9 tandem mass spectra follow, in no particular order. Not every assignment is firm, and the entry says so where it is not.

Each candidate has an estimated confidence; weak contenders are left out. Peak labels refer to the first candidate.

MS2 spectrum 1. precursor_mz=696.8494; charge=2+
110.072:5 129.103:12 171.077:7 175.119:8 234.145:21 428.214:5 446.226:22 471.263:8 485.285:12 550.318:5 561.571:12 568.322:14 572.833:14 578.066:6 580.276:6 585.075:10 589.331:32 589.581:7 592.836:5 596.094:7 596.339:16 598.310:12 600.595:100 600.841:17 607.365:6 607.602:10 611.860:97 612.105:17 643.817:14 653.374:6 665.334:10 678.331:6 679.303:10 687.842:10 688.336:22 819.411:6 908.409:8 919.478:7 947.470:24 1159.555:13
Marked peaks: y1-H2O at 129.10, y2 at 234.15, y4-H2O at 428.21, y4 at 446.23, b4 at 485.29, b10^2 at 580.28, p-H2O^2 at 687.84, y6 at 688.34, b7 at 819.41, y8 at 908.41, a8 at 919.48, b8 at 947.47, b10 at 1159.56
Proposed sequence: R(+14.02)KADGYNQPDSK
Reliability: 0.20
Other possibilities: RKAD(+14.02)GYNQPDSK (confidence 0.10); RK(+14.02)ADGYNQPDSK (confidence 0.10)
Neutral mass: 1391.684 Da

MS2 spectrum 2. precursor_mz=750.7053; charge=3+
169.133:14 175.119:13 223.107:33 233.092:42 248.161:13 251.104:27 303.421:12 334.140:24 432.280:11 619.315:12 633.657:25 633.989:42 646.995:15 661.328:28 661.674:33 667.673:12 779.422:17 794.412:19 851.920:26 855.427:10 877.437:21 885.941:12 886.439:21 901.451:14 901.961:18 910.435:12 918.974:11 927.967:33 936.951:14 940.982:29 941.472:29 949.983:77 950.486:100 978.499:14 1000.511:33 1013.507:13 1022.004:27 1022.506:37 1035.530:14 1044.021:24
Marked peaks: a2 at 223.11, b2-H2O at 233.09, y2 at 248.16, b2 at 251.10, b3-H2O at 334.14, y4 at 432.28, y17^3 at 633.66, y17^3+i at 633.99, y7 at 779.42, y15^2 at 851.92, y16^2 at 901.45, y17-H2O^2 at 940.98, y17-NH3^2 at 941.47, y17^2 at 949.98, y17^2+i at 950.49, y18^2 at 1000.51, y19^2 at 1044.02
Proposed sequence: YSTPVDIWSIGTIFAELATK plus a calcium ion in place of two protons (+37.947 Da), site not determined
Reliability: 0.40
Neutral mass: 2249.094 Da

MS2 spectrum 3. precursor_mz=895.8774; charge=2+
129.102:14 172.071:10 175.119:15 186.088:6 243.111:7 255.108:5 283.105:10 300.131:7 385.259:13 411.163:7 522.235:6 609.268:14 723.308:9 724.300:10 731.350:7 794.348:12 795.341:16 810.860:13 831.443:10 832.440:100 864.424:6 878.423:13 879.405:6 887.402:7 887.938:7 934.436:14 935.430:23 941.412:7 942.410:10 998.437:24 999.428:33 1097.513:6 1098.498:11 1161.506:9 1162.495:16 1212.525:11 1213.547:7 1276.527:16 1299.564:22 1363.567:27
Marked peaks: b2 at 172.07, y1 at 175.12, b3 at 243.11, b4-NH3 at 283.11, b4 at 300.13, b5-NH3 at 411.16, y4 at 522.24, y5 at 609.27, y6 at 724.30, y7 at 795.34, y9-CH4SO at 935.43, y8 at 942.41, y9 at 999.43, y10-CH4SO at 1098.50, y10 at 1162.50, y11 at 1276.53, y12-CH4SO at 1299.56, y12 at 1363.57
Proposed sequence: GNAGQSNYGFAN(+0.98)SAM(+15.99)ER
Reliability: 0.80
Other possibilities: GNAGQSN(+0.98)YGFANSAM(+15.99)ER (confidence 0.15)
From protein: Fatty acid synthase (FASN, P49327)
Neutral mass: 1789.740 Da

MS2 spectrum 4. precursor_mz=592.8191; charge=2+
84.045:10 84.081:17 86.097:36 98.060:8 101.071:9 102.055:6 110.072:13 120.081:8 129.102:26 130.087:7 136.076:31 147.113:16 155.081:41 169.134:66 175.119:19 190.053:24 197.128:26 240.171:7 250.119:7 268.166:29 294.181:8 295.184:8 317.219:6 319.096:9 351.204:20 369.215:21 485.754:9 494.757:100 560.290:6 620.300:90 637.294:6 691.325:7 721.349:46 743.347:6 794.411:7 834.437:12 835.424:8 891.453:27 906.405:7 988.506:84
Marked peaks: Imm-L/I at 86.10, int(PG) at 155.08, a2 at 169.13, y1 at 175.12, b2 at 197.13, int(PGI) at 268.17, b3 at 294.18, b4 at 351.20, int(PGIT) at 369.22, y10-H2O^2 at 485.75, y10^2 at 494.76, y6 at 620.30, y7 at 721.35, y8 at 834.44, y9 at 891.45, y10 at 988.51
Proposed sequence: PVPGITPSSSSR
Reliability: 0.99
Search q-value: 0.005
From protein: Transcription elongation factor SPT6 (SUPT6H, Q7KZ85)
Neutral mass: 1183.624 Da

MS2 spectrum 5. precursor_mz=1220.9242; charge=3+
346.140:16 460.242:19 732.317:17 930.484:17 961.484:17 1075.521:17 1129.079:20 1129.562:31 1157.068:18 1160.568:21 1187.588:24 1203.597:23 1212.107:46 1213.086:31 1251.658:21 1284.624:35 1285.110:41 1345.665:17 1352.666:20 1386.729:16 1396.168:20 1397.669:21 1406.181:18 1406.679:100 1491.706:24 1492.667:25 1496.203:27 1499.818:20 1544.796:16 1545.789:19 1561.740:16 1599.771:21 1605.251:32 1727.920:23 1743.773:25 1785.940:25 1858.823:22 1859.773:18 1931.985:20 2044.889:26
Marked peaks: b3-H2O at 346.14, b7-H2O at 732.32, y8 at 930.48, b10-H2O at 1075.52, y10 at 1160.57, y22^2 at 1284.62, y24-H2O^2 at 1397.67, y24^2 at 1406.68, y26^2 at 1491.71, y28^2 at 1599.77, y15 at 1743.77, y16 at 1858.82, y17 at 2044.89
Proposed sequence: EFSVTDAVPFPISLIWN(+0.98)HDSEDTEGVHEVFSR
Reliability: 0.85
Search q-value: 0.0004
From protein: Heat shock protein 105 kDa (HSPH1, Q92598)
Neutral mass: 3659.751 Da

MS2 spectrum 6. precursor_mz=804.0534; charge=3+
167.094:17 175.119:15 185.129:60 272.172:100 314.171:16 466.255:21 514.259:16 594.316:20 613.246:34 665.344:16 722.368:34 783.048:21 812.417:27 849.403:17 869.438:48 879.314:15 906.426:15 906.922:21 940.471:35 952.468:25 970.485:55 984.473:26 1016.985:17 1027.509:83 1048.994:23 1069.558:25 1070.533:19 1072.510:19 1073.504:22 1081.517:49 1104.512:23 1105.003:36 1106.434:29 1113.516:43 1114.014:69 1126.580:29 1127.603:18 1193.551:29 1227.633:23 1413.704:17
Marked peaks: y1 at 175.12, b2 at 185.13, y2 at 272.17, b3 at 314.17, y3 at 466.26, y8^2 at 514.26, y4 at 594.32, y5 at 722.37, y13^2 at 849.40, y6 at 869.44, y14^2 at 906.43, y14^2+i at 906.92, y7 at 940.47, y16-CH4SO^2 at 952.47, y16^2 at 984.47, y8 at 1027.51, y17^2 at 1048.99, y18-CH4SO^2 at 1081.52, y18-H2O^2 at 1104.51, y18-NH3^2 at 1105.00, y18^2 at 1113.52, y18^2+i at 1114.01, y9 at 1126.58, y10 at 1227.63, y11 at 1413.70
Proposed sequence: AIEEGVNHM(+15.99)WTVSAFQQH(+57.02)PR
Reliability: 0.85
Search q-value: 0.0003
Neutral mass: 2409.138 Da

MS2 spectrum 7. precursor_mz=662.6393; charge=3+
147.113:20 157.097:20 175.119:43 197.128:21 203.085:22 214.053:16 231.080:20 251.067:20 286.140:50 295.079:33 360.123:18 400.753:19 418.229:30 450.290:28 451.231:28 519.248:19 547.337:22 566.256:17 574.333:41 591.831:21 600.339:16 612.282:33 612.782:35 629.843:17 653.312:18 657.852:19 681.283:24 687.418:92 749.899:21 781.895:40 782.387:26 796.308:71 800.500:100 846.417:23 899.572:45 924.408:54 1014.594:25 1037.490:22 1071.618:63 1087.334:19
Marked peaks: y1 at 147.11, b2 at 295.08, y7^2 at 400.75, y4 at 418.23, y8^2 at 450.29, y5 at 574.33, y11-NH3^2 at 591.83, y11^2 at 600.34, y12^2 at 657.85, y6 at 687.42, y14-CH4SO^2 at 749.90, y14^2 at 781.90, y7 at 800.50, y15^2 at 846.42, y8 at 899.57, y9 at 1014.59, y10 at 1071.62, b9 at 1087.33
Proposed sequence: M(+31.99)METM(+15.99)DQGDVIIRPSSK
Reliability: 0.60
Other possibilities: MM(+31.99)ETM(+15.99)DQGDVIIRPSSK (confidence 0.30)
From protein: Transcription elongation factor SPT6 (SUPT6H, Q7KZ85)
Neutral mass: 1984.896 Da

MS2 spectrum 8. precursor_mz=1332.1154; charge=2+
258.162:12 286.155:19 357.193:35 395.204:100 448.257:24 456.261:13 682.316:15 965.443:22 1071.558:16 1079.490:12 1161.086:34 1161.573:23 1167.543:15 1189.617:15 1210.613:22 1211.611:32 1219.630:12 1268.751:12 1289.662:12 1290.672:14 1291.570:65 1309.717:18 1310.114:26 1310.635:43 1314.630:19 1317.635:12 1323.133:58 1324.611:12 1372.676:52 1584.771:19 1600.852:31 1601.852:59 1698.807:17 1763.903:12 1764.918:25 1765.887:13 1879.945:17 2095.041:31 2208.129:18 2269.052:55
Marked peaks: y3 at 395.20, y6 at 682.32, b8 at 965.44, b9 at 1079.49, y20^2 at 1167.54, b11 at 1291.57, p-H2O^2 at 1323.13, y12 at 1372.68, y14 at 1584.77, y15 at 1698.81, b20 at 2269.05
Proposed sequence: LSEEEILENPDLFLTSEATDYGR with a sodium ion in place of a proton (+21.982 Da) (unlocalised)
Reliability: 0.40
Neutral mass: 2662.216 Da

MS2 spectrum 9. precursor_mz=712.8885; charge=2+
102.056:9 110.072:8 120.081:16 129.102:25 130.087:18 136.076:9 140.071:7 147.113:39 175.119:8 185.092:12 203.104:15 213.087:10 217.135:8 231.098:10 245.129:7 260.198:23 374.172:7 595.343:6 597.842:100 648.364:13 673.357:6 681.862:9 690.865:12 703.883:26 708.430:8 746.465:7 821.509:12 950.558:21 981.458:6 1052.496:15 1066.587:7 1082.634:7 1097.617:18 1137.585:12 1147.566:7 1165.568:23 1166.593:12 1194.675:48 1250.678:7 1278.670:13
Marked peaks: a1 at 102.06, Imm-F at 120.08, y1-H2O at 129.10, y1-NH3 at 130.09, y1 at 147.11, a2 at 203.10, b2-H2O at 213.09, int(PF-CO) at 217.14, b2 at 231.10, int(PF) at 245.13, y2 at 260.20, int(PFE) at 374.17, y5 at 595.34, y10^2 at 597.84, y11^2 at 648.36, p-H2O^2 at 703.88, y6 at 708.43, y7 at 821.51, y8 at 950.56, b8 at 981.46, b9 at 1052.50, y9 at 1097.62, a10 at 1137.59, b10-H2O at 1147.57, b10 at 1165.57, y10 at 1194.68, b11 at 1278.67
Proposed sequence: ETPFELIEALLK plus a sodium ion in place of a proton (+21.982 Da), site not determined
Reliability: 0.90
From protein: ATP-dependent RNA helicase A (DHX9, Q08211)
Neutral mass: 1423.762 Da

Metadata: The biological material was derived from Homo sapiens. The study examines how H3.3K27M oncohistones drive CREB5/ID1 expression to sustain stem-like states in diffuse intrinsic pontine glioma cells, and how CREB5 cooperates with BRG1. Flag-tag immunoprecipitation coupled with mass spectrometry was used to identify interaction partners of a Flag-tagged bait, compared with an empty-vector control. Conditions of this sample: material: anti-Flag immunoprecipitate from whole-cell lysate; extract: Flag affinity pull-down, SDS-PAGE gel bands. Cleaved with trypsin. Peptides were fragmented with HCD and the spectra were recorded on Q Exactive HF.